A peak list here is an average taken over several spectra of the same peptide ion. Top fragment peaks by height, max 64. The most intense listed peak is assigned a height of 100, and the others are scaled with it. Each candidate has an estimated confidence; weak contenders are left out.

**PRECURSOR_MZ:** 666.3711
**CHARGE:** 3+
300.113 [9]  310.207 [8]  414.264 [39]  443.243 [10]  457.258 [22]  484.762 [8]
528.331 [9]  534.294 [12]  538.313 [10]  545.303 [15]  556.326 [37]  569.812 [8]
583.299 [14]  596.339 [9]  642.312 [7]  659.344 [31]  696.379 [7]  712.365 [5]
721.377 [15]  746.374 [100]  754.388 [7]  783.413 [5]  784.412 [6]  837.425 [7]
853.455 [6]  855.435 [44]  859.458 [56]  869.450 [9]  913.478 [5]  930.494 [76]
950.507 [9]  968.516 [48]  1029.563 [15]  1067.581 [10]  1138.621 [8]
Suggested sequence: LTLEVPSDLVALSNMPVAK, 99%
Modified residues: none | Molecular formula: C89H153N21O28S | Share of listed intensity explained: 87% | Bond coverage: 10 of 18 | Order not fixed by the main ion series: L1-E4, P6-D8, P16-K19
Peaks accounted for:
* 300.113 = internal PSD
* 310.207 = b3-H2O
* 414.264 = y4
* 443.243 = internal TLEV
* 457.258 = b4
* 528.331 = a5
* 538.313 = b5-H2O
* 545.303 = y5
* 556.326 = b5
* 583.299 = internal PSDLVA
* 642.312 = y6-NH3
* 659.344 = y6
* 721.377 = y14++
* 746.374 = y7
* 837.425 = b8-H2O
* 855.435 = b8
* 859.458 = y8
* 930.494 = y9
* 950.507 = b9-H2O
* 968.516 = b9
* 1029.563 = y10
* 1067.581 = b10
* 1138.621 = b11

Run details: The sample was obtained from Zea mays. The data were collected using CID fragmentation.